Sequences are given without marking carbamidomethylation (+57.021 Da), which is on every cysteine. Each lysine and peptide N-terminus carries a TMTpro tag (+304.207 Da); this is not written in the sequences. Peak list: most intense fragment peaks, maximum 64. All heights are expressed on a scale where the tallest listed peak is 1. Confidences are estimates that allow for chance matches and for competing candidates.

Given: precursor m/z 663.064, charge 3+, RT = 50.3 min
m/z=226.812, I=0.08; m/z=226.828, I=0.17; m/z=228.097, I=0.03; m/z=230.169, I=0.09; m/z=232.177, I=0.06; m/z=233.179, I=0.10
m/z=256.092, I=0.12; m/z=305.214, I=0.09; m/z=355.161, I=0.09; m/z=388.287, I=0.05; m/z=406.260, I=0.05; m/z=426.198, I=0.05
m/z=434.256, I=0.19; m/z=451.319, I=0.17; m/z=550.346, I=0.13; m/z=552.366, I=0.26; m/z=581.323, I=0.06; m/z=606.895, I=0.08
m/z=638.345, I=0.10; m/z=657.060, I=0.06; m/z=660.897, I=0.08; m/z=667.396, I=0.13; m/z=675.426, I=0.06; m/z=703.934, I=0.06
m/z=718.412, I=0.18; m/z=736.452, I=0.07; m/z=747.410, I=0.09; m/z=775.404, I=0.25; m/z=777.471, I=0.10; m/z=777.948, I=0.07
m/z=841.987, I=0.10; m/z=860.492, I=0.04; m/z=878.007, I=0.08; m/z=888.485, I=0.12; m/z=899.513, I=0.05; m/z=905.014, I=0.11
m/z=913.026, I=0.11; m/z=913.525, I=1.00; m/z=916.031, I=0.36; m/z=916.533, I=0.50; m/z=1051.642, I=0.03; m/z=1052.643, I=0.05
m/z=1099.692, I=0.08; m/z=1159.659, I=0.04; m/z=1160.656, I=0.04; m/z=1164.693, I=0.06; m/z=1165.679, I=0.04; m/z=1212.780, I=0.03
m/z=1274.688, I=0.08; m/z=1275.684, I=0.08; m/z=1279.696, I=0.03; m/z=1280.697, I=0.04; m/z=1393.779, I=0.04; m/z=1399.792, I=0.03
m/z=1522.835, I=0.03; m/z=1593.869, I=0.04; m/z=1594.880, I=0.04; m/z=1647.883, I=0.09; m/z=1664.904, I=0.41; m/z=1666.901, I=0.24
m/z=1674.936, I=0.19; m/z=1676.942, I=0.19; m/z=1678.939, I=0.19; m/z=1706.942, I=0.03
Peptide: EFGHIKDTK - 99%
PTMs: only the fixed ones; Formula: C72[13C]21H150N16[15N]6O24; Calculated mass: 1986.1720 Da; Bonds covered: 8 of 8; From protein: Pmm protein (pmm, Q6MRQ8); Protein's organism: Bdellovibrio bacteriovorus; Residues whose order the peaks leave open: none
Explained peaks:
m/z=226.812, I=0.08 = unknown; m/z=226.828, I=0.17 = unknown; m/z=228.097, I=0.03 = unknown; m/z=230.169, I=0.09 = unknown; m/z=232.177, I=0.06 = unknown; m/z=233.179, I=0.10 = unknown
m/z=256.092, I=0.12 = unknown; m/z=305.214, I=0.09 = intact tag; m/z=355.161, I=0.09 = unknown; m/z=388.287, I=0.05 = unknown; m/z=406.260, I=0.05 = a1; m/z=426.198, I=0.05 = unknown
m/z=434.256, I=0.19 = b1; m/z=451.319, I=0.17 = y1; m/z=550.346, I=0.13 = y4^2; m/z=552.366, I=0.26 = y2; m/z=581.323, I=0.06 = b2; m/z=606.895, I=0.08 = y5^2
m/z=638.345, I=0.10 = b3; m/z=657.060, I=0.06 = prec-H2O^3; m/z=660.897, I=0.08 = b6^2; m/z=667.396, I=0.13 = y3; m/z=675.426, I=0.06 = y6^2; m/z=703.934, I=0.06 = y7^2
m/z=718.412, I=0.18 = b7^2; m/z=736.452, I=0.07 = unknown; m/z=747.410, I=0.09 = a4; m/z=775.404, I=0.25 = b4; m/z=777.471, I=0.10 = y8^2; m/z=777.948, I=0.07 = unknown
m/z=841.987, I=0.10 = unknown; m/z=860.492, I=0.04 = a5; m/z=878.007, I=0.08 = unknown; m/z=888.485, I=0.12 = b5; m/z=899.513, I=0.05 = unknown; m/z=905.014, I=0.11 = unknown
m/z=913.026, I=0.11 = unknown; m/z=913.525, I=1.00 = unknown; m/z=916.031, I=0.36 = unknown; m/z=916.533, I=0.50 = unknown; m/z=1051.642, I=0.03 = unknown; m/z=1052.643, I=0.05 = unknown
m/z=1099.692, I=0.08 = y4; m/z=1159.659, I=0.04 = unknown; m/z=1160.656, I=0.04 = unknown; m/z=1164.693, I=0.06 = unknown; m/z=1165.679, I=0.04 = unknown; m/z=1212.780, I=0.03 = y5
m/z=1274.688, I=0.08 = unknown; m/z=1275.684, I=0.08 = unknown; m/z=1279.696, I=0.03 = unknown; m/z=1280.697, I=0.04 = unknown; m/z=1393.779, I=0.04 = unknown; m/z=1399.792, I=0.03 = unknown
m/z=1522.835, I=0.03 = unknown; m/z=1593.869, I=0.04 = unknown; m/z=1594.880, I=0.04 = unknown; m/z=1647.883, I=0.09 = unknown; m/z=1664.904, I=0.41 = unknown; m/z=1666.901, I=0.24 = unknown
m/z=1674.936, I=0.19 = unknown; m/z=1676.942, I=0.19 = unknown; m/z=1678.939, I=0.19 = unknown; m/z=1706.942, I=0.03 = unknown

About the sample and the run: Taxon: Bdellovibrio bacteriovorus HD100. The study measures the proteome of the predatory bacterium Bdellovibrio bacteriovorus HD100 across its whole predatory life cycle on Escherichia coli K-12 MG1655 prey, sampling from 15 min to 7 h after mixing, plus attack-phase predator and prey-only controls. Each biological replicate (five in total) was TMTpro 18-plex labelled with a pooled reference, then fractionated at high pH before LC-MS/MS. Experimental condition: strain: HD100 and K-12 MG1655; material: cell pellet; genotype: wild type; medium: Ca/HEPES buffer. Proteins were subjected to digestion with trypsin. Data acquired on Orbitrap Fusion Lumos.